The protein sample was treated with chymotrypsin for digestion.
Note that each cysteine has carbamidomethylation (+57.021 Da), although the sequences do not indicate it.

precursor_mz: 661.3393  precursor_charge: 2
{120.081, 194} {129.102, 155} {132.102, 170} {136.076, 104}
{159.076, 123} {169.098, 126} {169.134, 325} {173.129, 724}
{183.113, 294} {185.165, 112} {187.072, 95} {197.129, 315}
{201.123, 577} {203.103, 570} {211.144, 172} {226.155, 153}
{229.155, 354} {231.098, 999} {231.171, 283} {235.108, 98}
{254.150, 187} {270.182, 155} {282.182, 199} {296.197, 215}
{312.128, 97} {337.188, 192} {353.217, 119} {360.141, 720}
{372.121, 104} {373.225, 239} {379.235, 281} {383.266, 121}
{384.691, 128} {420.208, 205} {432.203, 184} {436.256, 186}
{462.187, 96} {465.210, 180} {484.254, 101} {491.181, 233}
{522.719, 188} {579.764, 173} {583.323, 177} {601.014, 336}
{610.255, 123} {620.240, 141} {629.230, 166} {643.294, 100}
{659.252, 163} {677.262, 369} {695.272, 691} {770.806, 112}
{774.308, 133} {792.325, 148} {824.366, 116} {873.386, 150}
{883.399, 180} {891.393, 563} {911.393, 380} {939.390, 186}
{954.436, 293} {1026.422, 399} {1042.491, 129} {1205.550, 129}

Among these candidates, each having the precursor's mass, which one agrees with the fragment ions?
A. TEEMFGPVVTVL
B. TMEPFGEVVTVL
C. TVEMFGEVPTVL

A

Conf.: 99%
Peak annotations: [(120.081, "imm. F"), (132.102, "y1"), (203.103, "a2"), (231.098, "b2"), (231.171, "y2"), (254.150, "GPV internal"), (296.197, "PVV internal"), (353.217, "GPVV internal"), (360.141, "b3"), (491.181, "b4"), (620.240, "b5-H2O"), (677.262, "b6-H2O"), (695.272, "b6"), (774.308, "b7-H2O"), (792.325, "b7"), (873.386, "b8-H2O"), (891.393, "b8")]